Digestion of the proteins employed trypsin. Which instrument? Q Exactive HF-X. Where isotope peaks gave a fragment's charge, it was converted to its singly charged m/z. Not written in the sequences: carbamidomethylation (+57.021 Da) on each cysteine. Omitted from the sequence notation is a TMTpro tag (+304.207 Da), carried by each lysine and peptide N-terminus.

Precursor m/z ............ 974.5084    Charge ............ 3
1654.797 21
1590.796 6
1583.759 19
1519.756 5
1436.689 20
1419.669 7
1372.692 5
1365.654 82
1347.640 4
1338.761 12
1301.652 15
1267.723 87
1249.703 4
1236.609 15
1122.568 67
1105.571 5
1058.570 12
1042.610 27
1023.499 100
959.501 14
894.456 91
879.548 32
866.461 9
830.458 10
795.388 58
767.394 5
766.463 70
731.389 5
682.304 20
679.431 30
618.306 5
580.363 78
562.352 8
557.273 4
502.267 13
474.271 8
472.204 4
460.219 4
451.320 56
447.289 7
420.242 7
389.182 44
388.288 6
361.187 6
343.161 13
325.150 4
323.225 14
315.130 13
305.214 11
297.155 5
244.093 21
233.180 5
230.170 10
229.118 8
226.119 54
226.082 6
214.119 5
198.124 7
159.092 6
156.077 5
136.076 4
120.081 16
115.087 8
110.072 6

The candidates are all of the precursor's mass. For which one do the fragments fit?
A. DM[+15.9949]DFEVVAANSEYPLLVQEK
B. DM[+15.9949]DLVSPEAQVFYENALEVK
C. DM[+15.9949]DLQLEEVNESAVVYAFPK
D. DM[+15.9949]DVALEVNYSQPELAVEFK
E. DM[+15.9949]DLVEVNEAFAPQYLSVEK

E; DM[+15.9949]DLVEVNEAFAPQYLSVEK.

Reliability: high
Annotated peaks:
- F immonium, 120.081
- Y immonium, 136.076
- int PQ-CO, 198.124
- int VN, 214.119
- int NE-H2O, 226.082
- int PQ, 226.119
- int DL, 229.118
- int NE, 244.093
- int APQ, 297.155
- cleaved tag, 305.214
- int NEA, 315.130
- int EVN-H2O, 325.150
- int EVN, 343.161
- int PQY, 389.182
- b1, 420.242
- y1, 451.320
- int APQY, 460.219
- int EVNE, 472.204
- int PQYL, 502.267
- y2-H2O, 562.352
- y2, 580.363
- b3-CH4SO, 618.306
- y3, 679.431
- b3, 682.304
- b4-CH4SO, 731.389
- y4, 766.463
- a4, 767.394
- b4, 795.388
- b5-CH4SO, 830.458
- a5, 866.461
- y5, 879.548
- b5, 894.456
- b6-CH4SO, 959.501
- b6, 1023.499
- y6, 1042.610
- b7-CH4SO, 1058.570
- b7, 1122.568
- b8, 1236.609
- y8-H2O, 1249.703
- y8, 1267.723
- b9-CH4SO, 1301.652
- y9, 1338.761
- b9-H2O, 1347.640
- b9, 1365.654
- b10-CH4SO, 1372.692
- b10-NH3, 1419.669
- b10, 1436.689
- b11-CH4SO, 1519.756
- b11, 1583.759
- b12-CH4SO, 1590.796
- b12, 1654.797